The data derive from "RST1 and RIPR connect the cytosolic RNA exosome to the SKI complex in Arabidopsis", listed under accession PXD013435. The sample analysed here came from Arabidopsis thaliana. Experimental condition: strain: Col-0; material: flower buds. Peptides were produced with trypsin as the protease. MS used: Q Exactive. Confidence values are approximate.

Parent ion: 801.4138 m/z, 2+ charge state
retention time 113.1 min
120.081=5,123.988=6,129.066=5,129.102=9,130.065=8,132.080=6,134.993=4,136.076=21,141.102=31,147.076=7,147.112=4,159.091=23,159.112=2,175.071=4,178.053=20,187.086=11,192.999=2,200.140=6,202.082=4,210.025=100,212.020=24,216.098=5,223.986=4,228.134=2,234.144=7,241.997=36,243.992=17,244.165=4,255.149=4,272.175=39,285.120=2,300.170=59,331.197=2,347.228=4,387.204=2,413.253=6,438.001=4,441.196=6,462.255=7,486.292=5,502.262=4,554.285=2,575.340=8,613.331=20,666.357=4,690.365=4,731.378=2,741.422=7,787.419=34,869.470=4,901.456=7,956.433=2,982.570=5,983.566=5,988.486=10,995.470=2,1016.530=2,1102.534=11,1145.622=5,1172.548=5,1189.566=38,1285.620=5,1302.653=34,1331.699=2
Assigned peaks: 147.11 (y1 +K), 234.14 (y2 +S), 347.23 (y3 +L), 462.26 (y4 +D), 575.34 (y5 +L), 690.37 (y6 +D), 787.42 (y7 +P), 901.46 (y8 +N), 988.49 (y9 +S), 1102.53 (y10 +N), 1189.57 (y11 +S), 1302.65 (y12 +L), 300.17 (b2 +IW), 413.25 (b3 +L), 129.10 (y1-H2O), 1172.55 (y11-NH3), 1285.62 (y12-NH3), 272.18 (a2), 202.08 (int. SN), 387.20 (int. WLS), 441.20 (int. PDLD), 159.09 (Imm-W)
Matches:
1. IWLSNSNPDLDLSK, probability 0.99
Calculated monoisotopic mass: 1600.8097 Da | Explained intensity: 44% | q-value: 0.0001 | Precursor neutral mass: 1600.813 Da | Stretches of unproven order: I1-W2